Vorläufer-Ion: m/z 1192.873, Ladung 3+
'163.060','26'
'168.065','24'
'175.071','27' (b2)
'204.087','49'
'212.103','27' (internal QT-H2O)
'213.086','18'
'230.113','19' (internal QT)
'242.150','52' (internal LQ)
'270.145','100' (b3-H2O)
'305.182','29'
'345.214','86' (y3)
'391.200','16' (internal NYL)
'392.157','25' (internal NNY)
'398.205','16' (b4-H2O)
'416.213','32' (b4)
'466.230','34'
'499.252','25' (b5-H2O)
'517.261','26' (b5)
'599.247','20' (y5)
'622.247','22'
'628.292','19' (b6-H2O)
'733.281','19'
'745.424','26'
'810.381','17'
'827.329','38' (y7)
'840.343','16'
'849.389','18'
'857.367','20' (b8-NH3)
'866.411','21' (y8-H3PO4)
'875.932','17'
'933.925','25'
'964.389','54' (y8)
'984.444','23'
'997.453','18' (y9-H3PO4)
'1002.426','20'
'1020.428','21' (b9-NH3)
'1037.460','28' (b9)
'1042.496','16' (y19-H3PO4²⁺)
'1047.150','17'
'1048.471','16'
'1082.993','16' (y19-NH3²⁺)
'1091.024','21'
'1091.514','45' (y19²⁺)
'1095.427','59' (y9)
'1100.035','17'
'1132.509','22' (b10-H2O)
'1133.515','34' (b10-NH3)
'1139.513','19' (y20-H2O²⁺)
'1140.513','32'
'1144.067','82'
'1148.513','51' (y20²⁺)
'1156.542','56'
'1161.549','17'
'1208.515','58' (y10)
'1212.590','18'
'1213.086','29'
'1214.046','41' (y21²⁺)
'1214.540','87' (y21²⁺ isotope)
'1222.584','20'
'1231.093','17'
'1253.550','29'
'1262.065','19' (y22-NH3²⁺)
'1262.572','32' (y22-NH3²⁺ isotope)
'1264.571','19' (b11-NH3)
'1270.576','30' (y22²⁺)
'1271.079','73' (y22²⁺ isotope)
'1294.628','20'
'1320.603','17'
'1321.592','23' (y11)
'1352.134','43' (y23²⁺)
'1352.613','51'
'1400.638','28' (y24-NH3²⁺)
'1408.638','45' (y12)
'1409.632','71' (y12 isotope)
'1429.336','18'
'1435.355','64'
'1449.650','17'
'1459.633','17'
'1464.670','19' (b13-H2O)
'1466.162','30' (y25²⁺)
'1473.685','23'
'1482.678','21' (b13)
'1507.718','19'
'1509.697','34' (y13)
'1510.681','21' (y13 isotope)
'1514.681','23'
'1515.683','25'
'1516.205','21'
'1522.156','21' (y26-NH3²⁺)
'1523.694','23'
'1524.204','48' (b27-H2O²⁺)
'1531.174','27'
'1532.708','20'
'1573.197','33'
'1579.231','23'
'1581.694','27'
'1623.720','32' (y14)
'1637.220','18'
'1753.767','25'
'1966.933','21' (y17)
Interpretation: SSLQTENNYLMNSQTLENTSLLMHNNSS(ph)PTK
Probability: 75%
Could also be: SSLQTENNYLMNSQTLENTSLLMHNNS(ph)SPTK, 25%
The peaks do not settle the modification site.
Observed mass: 3575.597 Da

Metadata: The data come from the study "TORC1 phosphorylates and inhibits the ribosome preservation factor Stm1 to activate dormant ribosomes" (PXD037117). The study's record names Saccharomyces cerevisiae and Homo sapiens. Recorded for this sample: extract: phosphopeptides (Fe(III)-IMAC enrichment). Mass spectrometer: Orbitrap Fusion Lumos.